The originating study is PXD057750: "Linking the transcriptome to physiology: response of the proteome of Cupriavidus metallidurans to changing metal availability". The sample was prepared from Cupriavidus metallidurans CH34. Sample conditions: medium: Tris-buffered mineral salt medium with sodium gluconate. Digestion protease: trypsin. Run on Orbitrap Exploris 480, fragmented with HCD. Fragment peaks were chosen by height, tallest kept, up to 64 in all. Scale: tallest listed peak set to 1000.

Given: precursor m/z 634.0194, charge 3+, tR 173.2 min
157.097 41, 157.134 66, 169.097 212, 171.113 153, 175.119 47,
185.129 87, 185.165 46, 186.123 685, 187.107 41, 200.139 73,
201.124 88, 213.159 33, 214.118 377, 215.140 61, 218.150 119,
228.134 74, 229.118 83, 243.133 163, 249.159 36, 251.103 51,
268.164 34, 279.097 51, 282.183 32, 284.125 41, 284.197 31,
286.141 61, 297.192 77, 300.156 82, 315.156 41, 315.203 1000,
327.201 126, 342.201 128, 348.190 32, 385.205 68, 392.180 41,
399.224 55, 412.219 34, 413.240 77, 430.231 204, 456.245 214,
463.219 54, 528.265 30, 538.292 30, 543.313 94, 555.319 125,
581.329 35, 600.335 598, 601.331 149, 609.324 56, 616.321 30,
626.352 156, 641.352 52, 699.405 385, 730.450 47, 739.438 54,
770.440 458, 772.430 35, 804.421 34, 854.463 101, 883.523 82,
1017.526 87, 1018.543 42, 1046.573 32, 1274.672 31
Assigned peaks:
mz,ion
218.150,y2
315.203,y3
430.231,y4
543.313,y5
600.335,y6
699.405,y7
770.440,y8
883.523,y9
214.118,b2
327.201,b3
456.245,b4
555.319,b5
626.352,b6
739.438,b7
854.463,b8
1017.526,b9
200.139,y2-H2O
201.124,y2-NH3
297.192,y3-H2O
412.219,y4-H2O
538.292,b5-NH3
609.324,b6-NH3
186.123,a2
157.097,int VG
157.134,int AL-CO
169.097,int PA
171.113,int VA
185.129,int AL
185.165,int VL-CO
213.159,int VL
215.140,int LE-CO
228.134,int AVG
229.118,int EV
243.133,int LE
251.103,int DY-CO
279.097,int DY
284.125,int DPA
284.197,int VAL
286.141,int GID
300.156,int EVA
342.201,int VLE
348.190,int YLA
385.205,int VGID
392.180,int LDY
399.224,int VALD
413.240,int LEVA
463.219,int ALDY
Proposed peptides:
  NVLEVALDYLAVGIDPAK (confidence 99%)
PTMs: none
Elemental formula: C87H142N20O27
Backbone bonds with an ion: 15 of 17
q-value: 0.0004
From protein: Tryptophan--tRNA ligase (trpS, Q1LRA0)
Protein's organism: Cupriavidus metallidurans